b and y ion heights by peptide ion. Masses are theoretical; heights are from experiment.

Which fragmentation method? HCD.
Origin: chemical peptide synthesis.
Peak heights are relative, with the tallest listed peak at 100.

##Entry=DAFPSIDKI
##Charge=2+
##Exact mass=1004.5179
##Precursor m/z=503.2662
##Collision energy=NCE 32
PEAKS
132.10:10 y1;
187.07:34 b2;
260.20:15 y2;
334.14:6 b3;
336.70:46 y6 2+;
375.22:19 y3;
410.23:9 y7 2+;
488.31:9 y4;
575.34:23 y5;
672.39:100 y6;
819.46:12 y7
END

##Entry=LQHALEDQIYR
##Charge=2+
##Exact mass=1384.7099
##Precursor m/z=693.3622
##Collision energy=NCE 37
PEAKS
175.12:26 y1;
242.15:11 b2;
338.18:10 y2;
379.21:32 b3;
450.25:9 b4;
451.27:5 y3;
572.79:24 y9 2+;
579.32:61 y4;
694.35:29 y5;
807.40:6 b7;
823.39:36 y6;
935.46:2 b8;
936.48:81 y7;
1007.52:100 y8;
1144.57:43 y9
END

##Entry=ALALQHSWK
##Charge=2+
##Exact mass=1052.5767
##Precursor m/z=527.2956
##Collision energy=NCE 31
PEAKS
147.11:15 y1;
185.13:73 b2;
256.17:34 b3;
333.19:9 y2;
399.72:16 y6 2+;
420.22:18 y3;
435.24:46 y7 2+;
491.78:22 y8 2+;
557.28:26 y4;
634.37:4 b6;
685.34:24 y5;
798.43:43 y6;
869.46:100 y7
END

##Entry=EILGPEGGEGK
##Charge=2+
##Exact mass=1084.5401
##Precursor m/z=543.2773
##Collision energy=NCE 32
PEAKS
147.11:2 y1;
204.13:7 y2;
243.13:37 b2;
333.18:2 y3;
337.16:48 y7 2+;
356.22:3 b3;
365.67:15 y8 2+;
390.20:5 y4;
422.21:13 y9 2+;
447.22:26 y5;
576.26:10 y6;
673.32:50 y7;
730.34:100 y8;
843.42:61 y9
END

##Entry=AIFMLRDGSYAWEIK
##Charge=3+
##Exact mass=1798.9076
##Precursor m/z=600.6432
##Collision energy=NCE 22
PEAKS
185.13:13 b2;
260.20:1 y2;
332.20:3 b3;
575.32:2 y4;
612.80:2 y10 2+;
613.31:1 b11 2+;
646.36:2 y5;
669.35:8 y11 2+;
734.87:15 y12 2+;
808.40:100 y13 2+
END

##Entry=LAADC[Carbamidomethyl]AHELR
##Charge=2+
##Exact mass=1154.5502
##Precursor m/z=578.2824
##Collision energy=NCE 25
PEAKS
175.12:8 y1;
185.13:33 b2;
256.17:9 b3;
288.20:18 y2;
371.19:13 b4;
393.19:11 y6 2+;
417.25:14 y3;
450.70:23 y7 2+;
486.22:100 y8 2+;
521.74:67 y9 2+;
531.22:2 b5;
554.30:22 y4;
602.26:3 b6;
625.34:16 y5;
739.32:6 b7;
785.37:22 y6;
868.36:13 b8;
900.40:25 y7;
971.44:51 y8;
981.45:8 b9;
1042.47:10 y9
END

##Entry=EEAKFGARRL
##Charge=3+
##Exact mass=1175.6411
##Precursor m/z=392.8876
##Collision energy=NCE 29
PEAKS
132.10:2 y1;
259.09:4 b2;
286.68:13 y5 2+;
360.22:64 y6 2+;
424.27:37 y7 2+;
459.79:100 y8 2+;
523.28:5 b9 2+;
524.31:27 y9 2+
END

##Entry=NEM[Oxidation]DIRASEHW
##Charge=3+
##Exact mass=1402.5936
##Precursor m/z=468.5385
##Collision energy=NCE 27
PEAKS
205.10:28 y1;
244.09:15 b2;
342.16:11 y2;
391.13:2 b3;
393.19:19 y6 2+;
449.73:100 y7 2+;
506.16:8 b4;
507.24:48 y8 2+;
558.23:4 y4;
580.76:74 y9 2+;
600.26:4 b10 2+;
629.27:6 y5;
645.28:45 y10 2+;
1062.45:4 b9
END